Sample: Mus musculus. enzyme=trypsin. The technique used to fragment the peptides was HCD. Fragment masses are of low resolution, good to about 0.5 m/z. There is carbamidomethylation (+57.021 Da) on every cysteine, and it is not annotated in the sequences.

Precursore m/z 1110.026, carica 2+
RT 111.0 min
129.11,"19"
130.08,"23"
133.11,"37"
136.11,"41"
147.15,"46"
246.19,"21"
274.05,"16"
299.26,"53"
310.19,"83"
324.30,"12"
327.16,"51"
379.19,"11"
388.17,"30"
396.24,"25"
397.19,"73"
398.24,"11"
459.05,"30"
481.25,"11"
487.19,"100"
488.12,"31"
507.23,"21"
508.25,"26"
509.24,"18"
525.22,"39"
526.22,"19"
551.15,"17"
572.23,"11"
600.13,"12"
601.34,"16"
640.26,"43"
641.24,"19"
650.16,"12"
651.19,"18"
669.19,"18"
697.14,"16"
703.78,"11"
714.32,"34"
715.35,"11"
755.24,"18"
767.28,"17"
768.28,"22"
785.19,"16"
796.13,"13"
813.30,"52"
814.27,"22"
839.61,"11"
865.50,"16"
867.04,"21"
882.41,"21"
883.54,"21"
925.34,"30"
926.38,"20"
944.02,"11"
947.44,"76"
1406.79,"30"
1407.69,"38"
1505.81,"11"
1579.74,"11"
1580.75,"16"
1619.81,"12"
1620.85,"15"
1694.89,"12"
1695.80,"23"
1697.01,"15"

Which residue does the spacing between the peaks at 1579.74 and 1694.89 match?
Measured gap 115.15 versus residue mass 115.03: a match to aspartate (D).

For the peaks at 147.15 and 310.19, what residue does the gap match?
The observed gap, 163.04, agrees with the residue mass of tyrosine (Y), 163.06.

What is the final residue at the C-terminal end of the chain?
That is lysine (K).

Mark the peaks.
129.11 y1-H2O, 130.08 y1-NH3, 147.15 y1, 299.26 a2, 310.19 y2, 327.16 b2, 379.19 y3-H2O, 397.19 y3, 398.24 y3 M+1, 459.05 a3, 487.19 b3, 488.12 b3 M+1, 507.23 y4-H2O, 508.25 y4-NH3, 525.22 y4, 572.23 a4, 600.13 b4, 640.26 y5, 641.24 y5 M+1, 697.14 b5-NH3, 703.78 y12++, 714.32 b5, 715.35 b5 M+1, 755.24 y6, 813.30 b6, 814.27 b6 M+1, 867.04 y15++, 882.41 a7, 925.34 y8, 926.38 y8 M+1, 947.44 y16++, 1406.79 y12, 1505.81 y13, 1579.74 b13, 1619.81 y14, 1694.89 b14

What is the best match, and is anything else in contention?
YYCLNVPLRDGIDDQSYK
Confidence: confident, 99%

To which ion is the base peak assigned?
Peak at m/z 487.19, assigned b3: the first 3 residues (YYC), charge 1+.

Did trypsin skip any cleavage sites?
Cleavage did not occur after R9; the total is 1.

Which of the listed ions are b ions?
b2, b3, b4, b5, b6, b13 and b14.